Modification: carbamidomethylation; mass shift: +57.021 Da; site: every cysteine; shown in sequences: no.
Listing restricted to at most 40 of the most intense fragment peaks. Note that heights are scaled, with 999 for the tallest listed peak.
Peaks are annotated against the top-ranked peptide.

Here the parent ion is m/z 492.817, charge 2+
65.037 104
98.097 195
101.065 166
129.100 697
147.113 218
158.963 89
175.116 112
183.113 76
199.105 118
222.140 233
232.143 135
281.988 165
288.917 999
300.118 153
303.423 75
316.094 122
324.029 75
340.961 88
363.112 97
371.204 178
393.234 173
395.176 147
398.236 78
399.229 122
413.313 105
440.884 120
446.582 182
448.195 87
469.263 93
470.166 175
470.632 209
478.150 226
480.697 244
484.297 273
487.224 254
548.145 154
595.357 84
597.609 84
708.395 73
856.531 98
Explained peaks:
| m/z | ion |
|---|---|
| 147.113 | y1 +K |
| 856.531 | y8 |
| 399.229 | b4 |
| 708.395 | b7-NH3 |
| 484.297 | p-NH3 2+ |
Ranked matches: {"KQAAVQVLK": "90%"}
Chemical formula: C44H81N13O12
Monoisotopic mass: 983.6128 Da
Matched intensity: 11%
Backbone bonds with an ion: 3 of 8
Protein match: Extracellular solute-binding protein (rbsB-2, I3R826)
Taxon: Haloferax mediterranei
Stretches of unproven order: Q2-A4, V5-L8

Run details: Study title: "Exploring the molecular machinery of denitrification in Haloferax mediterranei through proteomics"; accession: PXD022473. Organism: Haloferax mediterranei ATCC 33500. Sample details: strain: R-4 (ATCC 33500); material: membrane fraction (detergent micelles); genotype: wild type; treatment: anaerobic with 50 mM nitrate (denitrifying); time: 6 days anaerobic incubation; medium: 20% salt water with 0.5% yeast extract; extract: Triton X-100 solubilised membrane proteins; method: reversed-phase peptide LC, positive ESI QTOF, Auto MS/MS. The digesting enzyme was trypsin. The fragments were produced by CID.